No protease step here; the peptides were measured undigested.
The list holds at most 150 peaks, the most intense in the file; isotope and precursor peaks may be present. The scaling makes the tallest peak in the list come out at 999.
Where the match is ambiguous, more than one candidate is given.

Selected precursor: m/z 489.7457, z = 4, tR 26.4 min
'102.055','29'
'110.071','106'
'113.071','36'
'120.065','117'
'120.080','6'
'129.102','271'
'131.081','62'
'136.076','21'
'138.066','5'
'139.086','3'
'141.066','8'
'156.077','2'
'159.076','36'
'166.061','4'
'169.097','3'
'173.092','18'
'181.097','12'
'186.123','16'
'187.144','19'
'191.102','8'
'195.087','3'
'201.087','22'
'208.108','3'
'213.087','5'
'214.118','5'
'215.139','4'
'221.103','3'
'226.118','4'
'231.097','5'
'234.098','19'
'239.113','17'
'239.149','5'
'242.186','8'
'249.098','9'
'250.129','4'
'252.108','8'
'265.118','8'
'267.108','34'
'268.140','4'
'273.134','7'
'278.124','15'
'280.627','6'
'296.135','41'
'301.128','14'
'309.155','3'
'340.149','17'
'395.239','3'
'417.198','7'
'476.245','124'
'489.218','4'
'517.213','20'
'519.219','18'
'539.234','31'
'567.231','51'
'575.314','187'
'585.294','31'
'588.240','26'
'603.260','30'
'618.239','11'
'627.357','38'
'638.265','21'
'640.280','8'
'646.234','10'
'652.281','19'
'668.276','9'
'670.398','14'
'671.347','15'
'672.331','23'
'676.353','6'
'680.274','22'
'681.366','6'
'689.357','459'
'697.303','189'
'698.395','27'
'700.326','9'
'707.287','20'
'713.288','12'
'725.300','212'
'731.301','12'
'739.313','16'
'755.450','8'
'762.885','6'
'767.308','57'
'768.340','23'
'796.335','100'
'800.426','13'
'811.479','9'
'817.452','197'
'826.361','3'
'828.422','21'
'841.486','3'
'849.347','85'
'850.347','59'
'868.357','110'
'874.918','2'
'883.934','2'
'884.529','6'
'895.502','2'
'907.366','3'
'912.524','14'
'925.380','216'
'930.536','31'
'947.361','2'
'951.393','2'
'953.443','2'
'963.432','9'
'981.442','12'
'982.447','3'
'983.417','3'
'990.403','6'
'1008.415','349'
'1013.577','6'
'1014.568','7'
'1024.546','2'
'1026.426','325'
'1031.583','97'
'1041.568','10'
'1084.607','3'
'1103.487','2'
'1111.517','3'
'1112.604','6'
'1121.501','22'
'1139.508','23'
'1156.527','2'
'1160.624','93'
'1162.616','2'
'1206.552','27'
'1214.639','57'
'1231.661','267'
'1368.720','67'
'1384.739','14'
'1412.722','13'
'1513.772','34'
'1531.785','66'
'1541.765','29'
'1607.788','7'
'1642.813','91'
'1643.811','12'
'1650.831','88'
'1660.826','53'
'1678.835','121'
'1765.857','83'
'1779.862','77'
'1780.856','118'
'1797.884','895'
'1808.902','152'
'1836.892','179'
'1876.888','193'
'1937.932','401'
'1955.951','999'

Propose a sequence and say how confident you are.
1. GTHEYHAETIKNVREAT - 0.99

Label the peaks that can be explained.
120.07: y(1)
191.10: y(2)
476.25: y(4)
575.31: y(5)
689.36: y(6)
817.45: y(7)
930.54: y(8)
1031.58: y(9)
1160.62: y(10)
1231.66: y(11)
1368.72: y(12)
1531.79: y(13)
1660.83: y(14)
1797.88: y(15)
159.08: b(2)
296.14: b(3)
588.24: b(5)
725.30: b(6)
796.34: b(7)
925.38: b(8)
1026.43: b(9)
1139.51: b(10)
1765.86: b(15)
1836.89: b(16)
102.06: y(1)-H2O
173.09: y(2)-H2O
671.35: y(6)-H2O
672.33: y(6)-NH3
800.43: y(7)-NH3
912.52: y(8)-H2O
1013.58: y(9)-H2O
1214.64: y(11)-NH3
676.35: y(12)-NH3²⁺
1513.77: y(13)-H2O
1642.81: y(14)-H2O
1779.86: y(15)-H2O
1780.86: y(15)-NH3
141.07: b(2)-H2O
278.12: b(3)-H2O
707.29: b(6)-H2O
907.37: b(8)-H2O
1008.42: b(9)-H2O
1121.50: b(10)-H2O
874.92: b(15)-NH3²⁺
131.08: a(2)
268.14: a(3)
697.30: a(6)
768.34: a(7)
1111.52: a(10)
1808.90: a(16)
1955.95: prec
186.12: internal NV-CO
187.14: internal TI-CO
201.09: internal AE
213.09: internal ET-H2O
214.12: internal NV
215.14: internal TI
221.10: internal TH-H2O
231.10: internal ET
239.11: internal TH
242.19: internal IK
249.10: internal HE-H2O
267.11: internal HE
273.13: internal YH-CO
301.13: internal YH
567.23: internal HEYH
110.07: imm. H
136.08: imm. Y
1643.81: y(14)-H2O+i

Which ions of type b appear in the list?
b2, b3, b5, b6, b7, b8, b9, b10, b15 and b16.

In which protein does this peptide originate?
Pyruvate kinase (PKM2, Q3ZC87), residues 113 to 129; it is shared, with other genes numbering 1.

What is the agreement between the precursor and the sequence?
From the calculated m/z, 489.7447, an error of +2.0 ppm follows.